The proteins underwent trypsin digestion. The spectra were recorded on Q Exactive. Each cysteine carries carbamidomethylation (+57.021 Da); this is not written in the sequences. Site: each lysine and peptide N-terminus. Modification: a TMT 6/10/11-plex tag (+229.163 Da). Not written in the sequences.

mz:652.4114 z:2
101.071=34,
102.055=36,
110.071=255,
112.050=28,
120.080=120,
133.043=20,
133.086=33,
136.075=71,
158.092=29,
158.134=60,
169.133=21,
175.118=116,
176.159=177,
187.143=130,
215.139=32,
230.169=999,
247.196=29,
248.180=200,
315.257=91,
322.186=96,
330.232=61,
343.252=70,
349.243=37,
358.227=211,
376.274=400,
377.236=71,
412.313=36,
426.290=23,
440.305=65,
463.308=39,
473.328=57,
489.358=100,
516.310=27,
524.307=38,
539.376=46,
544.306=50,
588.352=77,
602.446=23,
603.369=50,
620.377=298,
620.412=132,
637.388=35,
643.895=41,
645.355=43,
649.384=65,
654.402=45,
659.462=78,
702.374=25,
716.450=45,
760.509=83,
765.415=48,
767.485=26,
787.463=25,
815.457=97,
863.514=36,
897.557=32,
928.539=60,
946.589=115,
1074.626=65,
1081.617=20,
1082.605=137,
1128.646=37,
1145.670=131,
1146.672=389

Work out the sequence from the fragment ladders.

Taking the precursor at m/z 652.4114 with its charge of 2+, we get a neutral mass of 1302.808 Da.

Reading from the C-terminal end, the y series starts at water plus a proton (19.018):
y1 376.274: +357.256 = K(+229.16)
y2 489.358: +113.084 = L/I
y3 602.446: +113.088 = L/I
y4 659.462: +57.016 = G
y5 760.509: +101.047 = T
y6 946.589: +186.080 = W
Intact peptide (MH+) less the final y ion: 357.23 = Q with the terminal +229.16

Reading the b ions from the N-terminus, with a proton (1.007) as the start:
b1 358.227: +357.220 = Q with the terminal +229.16
b2 544.306: +186.079 = W
b3 645.355: +101.049 = T
b4 702.374: +57.019 = G
b5 815.457: +113.083 = L/I
b6 928.539: +113.082 = L/I
Delta (MH+ - H2O - last b): 357.27 = K(+229.16)

The assignment is QWTGLIK, and calculation gives its mass as 1302.807 Da. The ladders do not distinguish L from I.

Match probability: 0.99
Labelled peaks: 230.169 is cleaved tag, 376.274 is y1, 358.227 is b1, 946.589 is y6, 489.358 is y2, 815.457 is b5, 760.509 is y5, 659.462 is y4, 330.232 is y4^2, 928.539 is b6, 544.306 is b2, 645.355 is b3, 643.895 is parent-17^2, 101.071 is Imm-Q, 516.310 is a2, 702.374 is b4, 787.463 is a5, 602.446 is y3